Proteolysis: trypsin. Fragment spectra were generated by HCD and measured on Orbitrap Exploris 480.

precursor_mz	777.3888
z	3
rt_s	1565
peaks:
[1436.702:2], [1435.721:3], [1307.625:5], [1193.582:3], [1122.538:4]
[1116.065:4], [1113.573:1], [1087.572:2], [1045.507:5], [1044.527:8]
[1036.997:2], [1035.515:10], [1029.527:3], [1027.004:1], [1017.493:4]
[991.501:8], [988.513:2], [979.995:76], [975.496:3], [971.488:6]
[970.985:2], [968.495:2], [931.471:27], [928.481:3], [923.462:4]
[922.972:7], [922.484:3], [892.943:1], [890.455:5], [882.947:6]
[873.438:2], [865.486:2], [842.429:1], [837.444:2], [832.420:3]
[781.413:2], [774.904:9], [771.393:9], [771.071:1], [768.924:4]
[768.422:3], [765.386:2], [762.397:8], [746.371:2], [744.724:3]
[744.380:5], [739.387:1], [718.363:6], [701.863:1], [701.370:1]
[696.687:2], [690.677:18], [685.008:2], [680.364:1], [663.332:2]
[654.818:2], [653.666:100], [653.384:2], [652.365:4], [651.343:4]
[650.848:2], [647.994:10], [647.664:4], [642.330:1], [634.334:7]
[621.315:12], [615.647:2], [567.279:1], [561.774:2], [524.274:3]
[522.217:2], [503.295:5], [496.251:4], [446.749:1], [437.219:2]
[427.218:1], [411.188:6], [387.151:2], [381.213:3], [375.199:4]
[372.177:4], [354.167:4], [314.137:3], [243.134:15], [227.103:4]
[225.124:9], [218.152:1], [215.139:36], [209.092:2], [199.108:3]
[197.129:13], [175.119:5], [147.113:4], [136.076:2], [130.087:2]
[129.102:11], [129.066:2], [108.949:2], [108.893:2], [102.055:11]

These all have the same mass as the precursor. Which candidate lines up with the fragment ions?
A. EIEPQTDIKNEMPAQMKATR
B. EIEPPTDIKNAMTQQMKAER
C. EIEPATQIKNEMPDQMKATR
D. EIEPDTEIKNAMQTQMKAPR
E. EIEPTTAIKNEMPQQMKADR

The answer is B, EIEPPTDIKNAMTQQMKAER. Matched b and y fragment ions: 6 for A, 22 for B, 6 for C, 6 for D and 6 for E.

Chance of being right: 99%
Fragment annotation: 102.055 a1, 175.119 y1, 199.108 internal PT, 209.092 internal EP-H2O, 215.139 a2, 225.124 b2-H2O, 227.103 internal EP, 243.134 b2, 314.137 internal PTD, 354.167 b3-H2O, 372.177 b3, 375.199 y3, 411.188 internal PPTD, 427.218 internal PTDI, 437.219 y7-NH3²⁺, 496.251 y8²⁺, 503.295 y4, 524.274 internal PPTDI, 561.774 y9²⁺, 634.334 y5, 652.365 internal PPTDIK, 653.666 y17³⁺, 718.363 y12²⁺, 744.380 y6-H2O, 762.397 y6, 771.393 prec-H2O³⁺, 774.904 y13²⁺, 832.420 y14²⁺, 882.947 y15²⁺, 890.455 y7, 931.471 y16²⁺, 970.985 y17-H2O²⁺, 971.488 y17-NH3²⁺, 979.995 y17²⁺, 991.501 y8, 1035.515 y18-H2O²⁺, 1044.527 y18²⁺, 1122.538 y9, 1193.582 y10, 1307.625 y11, 1435.721 y12